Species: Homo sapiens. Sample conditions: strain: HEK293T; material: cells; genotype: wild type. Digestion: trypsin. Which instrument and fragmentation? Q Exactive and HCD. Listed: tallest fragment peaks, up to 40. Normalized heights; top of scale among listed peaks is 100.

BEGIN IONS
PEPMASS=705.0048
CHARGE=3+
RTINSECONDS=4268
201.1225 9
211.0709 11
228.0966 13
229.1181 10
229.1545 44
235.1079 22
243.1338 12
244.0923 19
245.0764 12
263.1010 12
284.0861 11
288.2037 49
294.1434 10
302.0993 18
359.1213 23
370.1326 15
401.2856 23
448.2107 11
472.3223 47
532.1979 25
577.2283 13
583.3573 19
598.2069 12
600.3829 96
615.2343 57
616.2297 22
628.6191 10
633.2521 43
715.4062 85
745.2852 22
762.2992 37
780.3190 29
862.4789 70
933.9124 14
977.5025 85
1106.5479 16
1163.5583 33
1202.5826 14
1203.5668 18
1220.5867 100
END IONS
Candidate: (cam)-STNGDTFLGGEDFDQALLR
Est. probability: 70%
Other contenders: none of these (30%)
Precursor neutral mass: 2111.993 Da
Fragment matches:
228.0966 b2-H2O
235.1079 internal-DF-CO
244.0923 internal-DQ
245.0764 internal-ED
263.1010 internal-DF
284.0861 internal-GED-H2O
288.2037 y2
302.0993 internal-GED
359.1213 internal-GGED
401.2856 y3
472.3223 y4
532.1979 b5
583.3573 y5-NH3
600.3829 y5
615.2343 b6-H2O
616.2297 b6-NH3
633.2521 b6
715.4062 y6
762.2992 b7-H2O
780.3190 b7
862.4789 y7
977.5025 y8
1106.5479 y9
1163.5583 y10
1202.5826 y11-H2O
1203.5668 y11-NH3
1220.5867 y11